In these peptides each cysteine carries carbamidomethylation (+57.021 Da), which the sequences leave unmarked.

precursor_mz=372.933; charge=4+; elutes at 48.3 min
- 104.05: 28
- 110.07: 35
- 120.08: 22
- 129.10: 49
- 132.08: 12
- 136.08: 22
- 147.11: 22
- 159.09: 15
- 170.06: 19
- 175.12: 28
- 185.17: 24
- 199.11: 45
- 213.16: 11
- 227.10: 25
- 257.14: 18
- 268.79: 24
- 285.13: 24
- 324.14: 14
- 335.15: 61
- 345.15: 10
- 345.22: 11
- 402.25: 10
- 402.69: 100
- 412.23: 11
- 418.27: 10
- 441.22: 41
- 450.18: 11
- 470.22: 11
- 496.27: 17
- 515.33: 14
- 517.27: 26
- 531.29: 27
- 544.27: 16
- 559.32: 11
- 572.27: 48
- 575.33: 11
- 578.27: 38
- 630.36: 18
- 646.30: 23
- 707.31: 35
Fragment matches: 175.12 = y1 +R | 335.15 = y2 +C | 450.18 = y3 +D | 578.27 = y4 +K | 707.31 = y5 +E | 402.69 = y6(2+) +P | 268.79 = y6(3+) | 285.13 = b2 +HF | 441.22 = b4 +VG | 572.27 = b5 +M | 345.15 = y5-18(2+) | 257.14 = a2 | 544.27 = a5 | 199.11 = int PE-28 | 227.10 = int PE | 470.22 = int PEKD | 104.05 = imm. M | 110.07 = imm. H | 120.08 = imm. F
Peptide matches: {"HFVGMLPEKDCR": "high, 99%"}
Monoisotopic mass: 1487.7013 Da
Matched intensity: 62%
Cleavages seen: 9 of 11
Source protein: Destrin (Dstn, Q9R0P5)
Position in protein: 70-81
Taxon: Mus musculus
Measured neutral mass: 1487.703 Da
Order not shown by the fragments: H1-F2, V3-G4

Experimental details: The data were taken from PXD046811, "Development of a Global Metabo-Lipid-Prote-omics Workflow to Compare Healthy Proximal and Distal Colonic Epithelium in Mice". The sample comes from Mus musculus. The sample: genotype: wild type; health: healthy. The proteins had been digested by trypsin. Spectra were recorded on Q Exactive HF-X using HCD fragmentation.